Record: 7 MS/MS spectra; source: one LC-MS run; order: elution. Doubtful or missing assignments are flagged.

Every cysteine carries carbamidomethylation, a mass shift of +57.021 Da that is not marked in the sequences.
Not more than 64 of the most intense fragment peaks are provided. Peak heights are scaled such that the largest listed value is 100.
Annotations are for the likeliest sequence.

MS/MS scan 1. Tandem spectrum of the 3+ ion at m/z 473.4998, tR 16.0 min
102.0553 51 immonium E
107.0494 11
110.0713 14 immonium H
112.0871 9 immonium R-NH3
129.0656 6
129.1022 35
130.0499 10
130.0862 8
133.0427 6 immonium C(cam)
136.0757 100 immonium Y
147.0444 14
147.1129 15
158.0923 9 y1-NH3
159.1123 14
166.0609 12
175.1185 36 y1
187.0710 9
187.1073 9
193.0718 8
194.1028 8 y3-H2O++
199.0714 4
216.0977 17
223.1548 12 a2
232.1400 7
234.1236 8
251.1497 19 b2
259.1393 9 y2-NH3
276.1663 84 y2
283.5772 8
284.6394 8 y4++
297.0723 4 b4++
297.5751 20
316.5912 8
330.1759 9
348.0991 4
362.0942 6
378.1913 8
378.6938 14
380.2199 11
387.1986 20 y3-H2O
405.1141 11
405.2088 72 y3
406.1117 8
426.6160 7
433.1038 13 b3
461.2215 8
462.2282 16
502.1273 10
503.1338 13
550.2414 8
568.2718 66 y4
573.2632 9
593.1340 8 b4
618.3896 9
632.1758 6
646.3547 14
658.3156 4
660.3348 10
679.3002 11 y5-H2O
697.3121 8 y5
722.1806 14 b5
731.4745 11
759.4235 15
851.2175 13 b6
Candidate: IHECEEYETR with an iron(III) ion in place of three protons (+52.911 Da) (unlocalised)
Estimated confidence: 90%

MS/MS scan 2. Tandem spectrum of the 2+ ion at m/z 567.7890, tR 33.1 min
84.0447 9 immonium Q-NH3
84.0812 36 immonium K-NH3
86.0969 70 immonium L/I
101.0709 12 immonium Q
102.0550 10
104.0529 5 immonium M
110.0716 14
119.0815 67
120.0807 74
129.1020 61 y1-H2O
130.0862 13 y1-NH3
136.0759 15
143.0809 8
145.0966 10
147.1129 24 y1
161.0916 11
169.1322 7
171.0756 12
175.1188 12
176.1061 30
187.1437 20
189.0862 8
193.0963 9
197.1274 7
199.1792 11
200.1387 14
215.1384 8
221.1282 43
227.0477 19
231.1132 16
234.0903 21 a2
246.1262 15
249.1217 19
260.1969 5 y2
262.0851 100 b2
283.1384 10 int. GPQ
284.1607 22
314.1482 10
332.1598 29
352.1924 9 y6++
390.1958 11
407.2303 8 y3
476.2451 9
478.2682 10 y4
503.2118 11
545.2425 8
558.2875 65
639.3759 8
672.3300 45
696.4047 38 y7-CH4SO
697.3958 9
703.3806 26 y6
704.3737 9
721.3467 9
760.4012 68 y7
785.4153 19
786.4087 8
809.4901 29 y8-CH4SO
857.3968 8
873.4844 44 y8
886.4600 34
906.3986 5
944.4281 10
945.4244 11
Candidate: TCLGPQAM[Oxidation]LK
Estimated confidence: 75%
Other candidates: something else [25%]

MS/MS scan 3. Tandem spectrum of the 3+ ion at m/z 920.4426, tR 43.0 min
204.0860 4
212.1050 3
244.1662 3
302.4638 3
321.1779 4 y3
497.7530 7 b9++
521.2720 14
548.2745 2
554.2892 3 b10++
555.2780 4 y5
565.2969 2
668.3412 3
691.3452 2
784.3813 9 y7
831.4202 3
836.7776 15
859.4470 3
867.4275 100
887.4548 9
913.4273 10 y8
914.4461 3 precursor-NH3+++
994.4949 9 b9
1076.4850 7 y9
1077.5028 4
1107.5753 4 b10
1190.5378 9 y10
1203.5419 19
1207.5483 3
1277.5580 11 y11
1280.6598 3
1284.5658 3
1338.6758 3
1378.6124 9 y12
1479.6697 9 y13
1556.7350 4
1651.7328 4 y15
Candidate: TVNKHGDEIITATTSNYETQSFSSK picked at isotope +1
Estimated confidence: 90%

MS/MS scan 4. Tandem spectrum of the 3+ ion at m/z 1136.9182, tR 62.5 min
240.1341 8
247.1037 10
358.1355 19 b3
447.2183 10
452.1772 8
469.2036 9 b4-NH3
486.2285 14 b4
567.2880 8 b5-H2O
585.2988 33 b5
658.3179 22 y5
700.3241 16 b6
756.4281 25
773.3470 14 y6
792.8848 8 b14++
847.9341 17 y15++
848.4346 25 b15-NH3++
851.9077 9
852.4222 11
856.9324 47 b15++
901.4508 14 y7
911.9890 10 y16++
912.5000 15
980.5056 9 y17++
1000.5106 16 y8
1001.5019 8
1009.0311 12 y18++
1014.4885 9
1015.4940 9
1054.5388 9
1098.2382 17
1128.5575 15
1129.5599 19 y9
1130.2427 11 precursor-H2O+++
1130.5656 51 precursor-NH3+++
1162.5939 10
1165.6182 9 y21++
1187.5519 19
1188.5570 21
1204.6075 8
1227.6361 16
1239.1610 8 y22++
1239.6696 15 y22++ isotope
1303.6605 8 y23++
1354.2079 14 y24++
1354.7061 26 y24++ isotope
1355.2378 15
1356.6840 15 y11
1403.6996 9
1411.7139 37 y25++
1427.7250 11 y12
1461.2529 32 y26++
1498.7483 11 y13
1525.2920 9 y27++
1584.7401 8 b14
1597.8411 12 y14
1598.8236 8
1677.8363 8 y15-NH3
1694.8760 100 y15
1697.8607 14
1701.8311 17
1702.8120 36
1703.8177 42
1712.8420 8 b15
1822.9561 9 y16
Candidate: DNQKVDTEFSILGHKPVAANLEVKDYNSFK picked at isotope +2
Estimated confidence: 99%

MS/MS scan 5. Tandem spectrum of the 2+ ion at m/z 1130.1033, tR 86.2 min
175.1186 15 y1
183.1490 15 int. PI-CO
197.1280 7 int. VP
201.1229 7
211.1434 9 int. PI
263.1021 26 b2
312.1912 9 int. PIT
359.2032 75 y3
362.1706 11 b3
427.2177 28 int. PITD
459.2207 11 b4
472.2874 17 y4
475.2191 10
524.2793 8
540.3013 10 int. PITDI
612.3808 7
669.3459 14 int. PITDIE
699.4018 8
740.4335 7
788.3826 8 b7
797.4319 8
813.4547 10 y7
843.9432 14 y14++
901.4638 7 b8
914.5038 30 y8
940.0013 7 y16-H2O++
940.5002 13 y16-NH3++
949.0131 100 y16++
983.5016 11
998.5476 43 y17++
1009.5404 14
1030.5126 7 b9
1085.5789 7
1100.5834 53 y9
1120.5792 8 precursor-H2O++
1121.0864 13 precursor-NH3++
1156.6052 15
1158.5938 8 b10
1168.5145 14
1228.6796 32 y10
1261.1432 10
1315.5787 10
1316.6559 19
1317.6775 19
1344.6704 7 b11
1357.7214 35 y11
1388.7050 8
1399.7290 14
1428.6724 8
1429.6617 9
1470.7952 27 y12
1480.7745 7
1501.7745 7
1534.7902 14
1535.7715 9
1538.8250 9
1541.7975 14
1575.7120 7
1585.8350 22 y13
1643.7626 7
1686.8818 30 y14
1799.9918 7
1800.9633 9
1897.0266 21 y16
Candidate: FDVPITDIEKWTNNLLPSR picked at isotope +1
Estimated confidence: 99%

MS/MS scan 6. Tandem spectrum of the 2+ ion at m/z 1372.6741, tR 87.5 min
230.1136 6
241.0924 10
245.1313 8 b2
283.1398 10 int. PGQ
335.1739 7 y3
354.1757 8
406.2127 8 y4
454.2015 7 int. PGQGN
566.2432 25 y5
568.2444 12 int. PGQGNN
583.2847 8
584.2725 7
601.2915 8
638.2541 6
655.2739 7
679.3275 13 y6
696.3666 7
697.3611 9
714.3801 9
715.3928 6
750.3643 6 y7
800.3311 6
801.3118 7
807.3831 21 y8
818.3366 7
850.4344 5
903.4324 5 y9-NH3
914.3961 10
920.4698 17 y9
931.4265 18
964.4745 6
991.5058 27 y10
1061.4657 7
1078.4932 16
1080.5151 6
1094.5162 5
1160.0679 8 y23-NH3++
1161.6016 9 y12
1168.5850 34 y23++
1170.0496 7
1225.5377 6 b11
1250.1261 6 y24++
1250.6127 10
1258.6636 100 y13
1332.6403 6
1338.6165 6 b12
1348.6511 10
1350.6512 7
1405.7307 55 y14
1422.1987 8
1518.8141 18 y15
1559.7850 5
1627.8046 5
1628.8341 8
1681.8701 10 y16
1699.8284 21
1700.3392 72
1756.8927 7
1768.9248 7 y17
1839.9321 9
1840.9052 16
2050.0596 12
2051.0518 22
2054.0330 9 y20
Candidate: MLYPGQGNNSYIFPGIALGAICAGMK picked at isotope +1
Estimated confidence: 99%

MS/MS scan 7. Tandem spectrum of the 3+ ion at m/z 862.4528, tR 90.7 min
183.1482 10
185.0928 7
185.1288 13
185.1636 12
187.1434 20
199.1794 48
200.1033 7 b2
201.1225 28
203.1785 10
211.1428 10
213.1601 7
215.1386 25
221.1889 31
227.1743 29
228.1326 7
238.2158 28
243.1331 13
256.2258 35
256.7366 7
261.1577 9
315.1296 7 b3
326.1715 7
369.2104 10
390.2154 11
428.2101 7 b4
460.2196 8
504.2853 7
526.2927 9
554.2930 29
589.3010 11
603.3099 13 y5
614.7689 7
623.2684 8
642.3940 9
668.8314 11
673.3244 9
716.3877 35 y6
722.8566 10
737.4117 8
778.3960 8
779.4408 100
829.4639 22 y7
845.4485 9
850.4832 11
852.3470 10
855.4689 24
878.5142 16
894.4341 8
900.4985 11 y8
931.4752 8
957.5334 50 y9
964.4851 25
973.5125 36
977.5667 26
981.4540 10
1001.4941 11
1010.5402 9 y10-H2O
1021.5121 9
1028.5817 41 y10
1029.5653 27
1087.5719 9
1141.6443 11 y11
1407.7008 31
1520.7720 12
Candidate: AQDIEAGDGTTSVVVIAGALLEAVER picked at isotope +1
Estimated confidence: 90%

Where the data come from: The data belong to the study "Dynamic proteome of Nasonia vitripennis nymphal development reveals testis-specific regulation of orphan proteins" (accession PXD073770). The sample originates from Nasonia vitripennis. Digested with trypsin. Spectra were acquired on Q Exactive HF.